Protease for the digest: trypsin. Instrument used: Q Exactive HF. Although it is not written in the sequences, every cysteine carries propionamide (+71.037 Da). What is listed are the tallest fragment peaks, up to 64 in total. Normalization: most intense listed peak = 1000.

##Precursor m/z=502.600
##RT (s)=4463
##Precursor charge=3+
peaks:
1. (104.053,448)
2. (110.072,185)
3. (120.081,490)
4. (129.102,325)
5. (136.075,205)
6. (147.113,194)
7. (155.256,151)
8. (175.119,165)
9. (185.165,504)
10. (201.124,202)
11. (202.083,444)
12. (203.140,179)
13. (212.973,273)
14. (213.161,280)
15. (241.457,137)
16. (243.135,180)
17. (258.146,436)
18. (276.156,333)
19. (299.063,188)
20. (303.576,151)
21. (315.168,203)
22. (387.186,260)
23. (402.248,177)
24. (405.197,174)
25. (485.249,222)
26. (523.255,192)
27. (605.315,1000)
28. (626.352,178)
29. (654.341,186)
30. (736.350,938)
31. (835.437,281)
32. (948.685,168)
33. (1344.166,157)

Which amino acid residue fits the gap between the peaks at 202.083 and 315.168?
Here the gap is 113.085, a match for leucine or isoleucine (L/I) with its residue mass of 113.084.

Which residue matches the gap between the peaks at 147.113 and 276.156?
The gap is 129.043, which matches glutamate (E), residue mass 129.043.

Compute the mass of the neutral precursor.
1504.778 Da. Working: subtract the proton mass 1.00728 from the m/z, then multiply by 3.

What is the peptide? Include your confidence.
SNLVSGLVMSIEEK
Confidence: 0.99

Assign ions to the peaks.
{"y1": 147.11, "y2": 276.16, "y3": 405.20, "y5": 605.32, "y6": 736.35, "y7": 835.44, "b2": 202.08, "b3": 315.17, "y1-H2O": 129.10, "y2-H2O": 258.15, "y3-H2O": 387.19, "b7-NH3": 654.34, "int. LV-CO": 185.17, "int. SI": 201.12, "int. LV": 213.16, "int. IE": 243.14, "imm. M": 104.05}

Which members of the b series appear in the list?
b2 and b3.

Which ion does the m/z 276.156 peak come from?
The ion observed at m/z 276.156 is y2. It represents the last 2 residues (EK), charge 1+.

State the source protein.
Prenylcysteine oxidase 1 (PCYOX1, F1N2K1), residues 270 to 283.

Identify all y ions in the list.
y1, y2, y3, y5, y6 and y7.